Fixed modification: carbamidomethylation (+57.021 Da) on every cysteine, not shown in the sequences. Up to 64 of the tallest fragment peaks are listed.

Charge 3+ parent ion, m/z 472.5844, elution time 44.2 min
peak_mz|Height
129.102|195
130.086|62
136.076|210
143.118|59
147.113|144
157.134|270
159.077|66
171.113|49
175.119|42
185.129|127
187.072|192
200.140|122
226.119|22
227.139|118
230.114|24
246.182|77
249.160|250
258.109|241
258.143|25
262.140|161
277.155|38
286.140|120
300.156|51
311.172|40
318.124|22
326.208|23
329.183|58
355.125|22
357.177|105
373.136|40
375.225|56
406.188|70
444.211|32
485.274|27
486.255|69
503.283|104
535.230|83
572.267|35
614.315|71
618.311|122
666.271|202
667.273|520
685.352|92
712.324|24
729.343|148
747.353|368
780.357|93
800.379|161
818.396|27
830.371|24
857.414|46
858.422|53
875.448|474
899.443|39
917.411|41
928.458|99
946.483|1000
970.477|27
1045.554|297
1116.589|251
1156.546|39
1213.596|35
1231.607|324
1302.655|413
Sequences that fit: unassigned
Measured neutral mass: 1414.731 Da

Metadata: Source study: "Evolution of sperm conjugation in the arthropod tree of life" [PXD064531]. Sample conditions: organism: Cuerna striata; material: spermatostyles (pooled from several males); extract: SDS-PAGE gel slice, in-gel tryptic digest; fraction: gel slice 2. Protease used: trypsin. Run on Orbitrap Fusion Lumos.